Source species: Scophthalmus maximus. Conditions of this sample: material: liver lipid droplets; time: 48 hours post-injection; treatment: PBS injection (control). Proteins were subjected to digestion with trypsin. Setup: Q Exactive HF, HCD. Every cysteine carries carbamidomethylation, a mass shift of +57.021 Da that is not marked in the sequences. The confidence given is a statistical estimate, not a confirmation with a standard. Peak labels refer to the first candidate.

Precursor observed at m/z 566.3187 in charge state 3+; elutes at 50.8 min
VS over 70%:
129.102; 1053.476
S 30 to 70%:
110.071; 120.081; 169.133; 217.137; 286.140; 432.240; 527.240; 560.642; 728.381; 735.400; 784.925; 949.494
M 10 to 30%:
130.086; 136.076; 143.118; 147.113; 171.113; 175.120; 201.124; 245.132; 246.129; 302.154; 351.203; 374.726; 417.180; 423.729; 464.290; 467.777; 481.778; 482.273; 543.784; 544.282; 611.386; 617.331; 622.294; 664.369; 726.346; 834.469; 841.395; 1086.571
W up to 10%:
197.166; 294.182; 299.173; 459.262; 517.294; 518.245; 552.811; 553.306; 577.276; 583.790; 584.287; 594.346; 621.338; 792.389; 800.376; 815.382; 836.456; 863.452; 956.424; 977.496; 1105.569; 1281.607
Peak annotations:
| m/z | ion |
|---|---|
| 110.071 | immonium H |
| 120.081 | immonium F |
| 129.102 | y(1)-H2O |
| 130.086 | y(1)-NH3 |
| 143.118 | internal LG-CO |
| 147.113 | y(1) |
| 171.113 | internal LG |
| 286.140 | internal DVA |
| 294.182 | y(2) |
| 299.173 | internal LGQ |
| 351.203 | y(3) |
| 374.726 | b(7)^2+ |
| 423.729 | b(8)-NH3^2+ |
| 432.240 | b(8)^2+ |
| 464.290 | y(4) |
| 481.778 | b(9)^2+ |
| 517.294 | b(10)^2+ |
| 543.784 | y(10)^2+ |
| 544.282 | y(10)^2+ 13C |
| 552.811 | b(11)^2+ |
| 560.642 | p-NH3^3+ |
| 611.386 | b(6) |
| 617.331 | b(12)^2+ |
| 664.369 | y(6) |
| 728.381 | y(14)^2+ |
| 735.400 | y(7) |
| 784.925 | y(15)^2+ |
| 834.469 | y(8) |
| 949.494 | y(9) |
| 1086.571 | y(10) |
Proposed sequence: KLGQLAHDVAAELGFK
Reliability: high
Lower-ranked matches: none found
Mods: none; Monoisotopic mass: 1695.9308 Da; Intensity explained: 60%; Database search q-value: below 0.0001; Observed mass: 1695.934 Da; Stretches of unproven order: G3-A6